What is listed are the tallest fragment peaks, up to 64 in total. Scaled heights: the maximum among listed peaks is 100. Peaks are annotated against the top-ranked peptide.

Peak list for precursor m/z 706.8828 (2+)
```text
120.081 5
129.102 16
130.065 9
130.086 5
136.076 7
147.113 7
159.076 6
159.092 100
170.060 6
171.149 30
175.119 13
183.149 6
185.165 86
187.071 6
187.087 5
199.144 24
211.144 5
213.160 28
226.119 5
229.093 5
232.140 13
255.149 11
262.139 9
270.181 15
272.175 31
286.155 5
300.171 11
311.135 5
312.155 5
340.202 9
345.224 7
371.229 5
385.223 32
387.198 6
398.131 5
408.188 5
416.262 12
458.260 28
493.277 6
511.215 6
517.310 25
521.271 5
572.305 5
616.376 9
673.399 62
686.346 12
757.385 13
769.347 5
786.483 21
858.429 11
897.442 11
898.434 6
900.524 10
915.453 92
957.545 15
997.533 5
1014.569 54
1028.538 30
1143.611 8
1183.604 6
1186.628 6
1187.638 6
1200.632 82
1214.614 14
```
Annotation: {"147.113": "y1 +K", "262.139": "y2 +D", "458.260": "y4 +PV", "572.305": "y5 +N", "686.346": "y6 +N", "757.385": "y7 +A", "858.429": "y8 +T", "915.453": "y9 +G", "1028.538": "y10 +L", "1214.614": "y11 +W", "199.144": "b2 +VV", "385.223": "b3 +W", "129.102": "y1-H2O", "130.086": "y1-NH3", "897.442": "y9-H2O", "898.434": "y9-NH3", "171.149": "a2", "312.155": "int(PVD)", "159.092": "imm(W)"}
Top candidate: VVWLGTANNPVDK
Chance of being right: 99%
Calculated monoisotopic mass: 1411.7460 Da
Share of listed intensity explained: 40%
Bonds covered: 10 of 12
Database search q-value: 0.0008
Source protein: Alanine and proline-rich secreted protein Apa (apa, P9WIR7)
Protein positions: 261-273
Protein's organism: Mycobacterium tuberculosis
Measured neutral mass: 1411.751 Da
Order taken from the database: P10-V11

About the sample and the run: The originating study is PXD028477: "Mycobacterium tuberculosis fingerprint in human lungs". Species in the dataset: Homo sapiens and Mycobacterium tuberculosis H37Rv. Peptides were produced with trypsin as the protease. Measured on Q Exactive HF-X.